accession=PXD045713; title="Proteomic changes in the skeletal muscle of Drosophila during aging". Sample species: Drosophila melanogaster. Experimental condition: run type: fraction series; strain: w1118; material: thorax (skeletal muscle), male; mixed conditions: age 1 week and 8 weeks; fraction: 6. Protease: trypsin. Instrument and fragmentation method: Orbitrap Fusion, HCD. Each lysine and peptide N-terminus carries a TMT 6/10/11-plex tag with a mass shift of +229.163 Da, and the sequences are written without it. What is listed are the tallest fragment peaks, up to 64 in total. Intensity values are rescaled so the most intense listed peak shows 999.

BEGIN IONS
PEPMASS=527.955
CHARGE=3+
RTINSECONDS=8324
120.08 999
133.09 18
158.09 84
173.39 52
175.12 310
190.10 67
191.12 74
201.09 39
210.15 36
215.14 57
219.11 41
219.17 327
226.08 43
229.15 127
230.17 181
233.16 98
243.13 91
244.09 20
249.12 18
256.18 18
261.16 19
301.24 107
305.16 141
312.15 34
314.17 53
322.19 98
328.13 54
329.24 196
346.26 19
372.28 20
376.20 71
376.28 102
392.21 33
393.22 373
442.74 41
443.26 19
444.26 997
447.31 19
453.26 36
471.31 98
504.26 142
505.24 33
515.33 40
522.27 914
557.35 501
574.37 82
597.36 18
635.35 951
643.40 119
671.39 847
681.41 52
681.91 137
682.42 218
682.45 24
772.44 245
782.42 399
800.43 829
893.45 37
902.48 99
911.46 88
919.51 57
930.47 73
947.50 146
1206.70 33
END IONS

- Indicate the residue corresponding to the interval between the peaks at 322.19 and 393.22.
  Observed 71.03, residue mass 71.04, matched to alanine (A).

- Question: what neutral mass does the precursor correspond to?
  The value is 1580.843 Da, the product of (m/z − 1.00728) and 3.

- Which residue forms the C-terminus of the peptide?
  Arginine (R)

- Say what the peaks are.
  - y1 +R, 175.12
- y2 +F, 322.19
- y3 +A, 393.22
- y4 +E, 522.27
- y5 +L, 635.35
- y6 +F, 782.42
- y7 +E, 911.46
- b1 +V, 329.24
- b2 +D, 444.26
- b3 +L, 557.35
- b4 +N, 671.39
- b5 +E, 800.43
- b6 +F, 947.50
- y1-NH3, 158.09
- y2-NH3, 305.16
- y3-NH3, 376.20
- y4-H2O, 504.26
- y4-NH3, 505.24
- y7-H2O, 893.45
- b6-NH3, 930.47
- a1, 301.24
- a4, 643.40
- a5, 772.44
- a6, 919.51
- internal-AF-CO, 191.12
- internal-EA, 201.09
- internal-LE-CO, 215.14
- internal-AF, 219.11
- internal-NE-H2O, 226.08
- internal-FL-CO, 233.16
- internal-LE, 243.13
- internal-NE, 244.09
- internal-FL, 261.16
- internal-LEA, 314.17
- imm(F), 120.08
- cleaved tag, 230.17

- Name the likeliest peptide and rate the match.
  VDLNEFLEAFR - 0.99

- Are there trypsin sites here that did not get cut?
  No missed cleavages.

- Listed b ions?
  b1, b2, b3, b4, b5 and b6.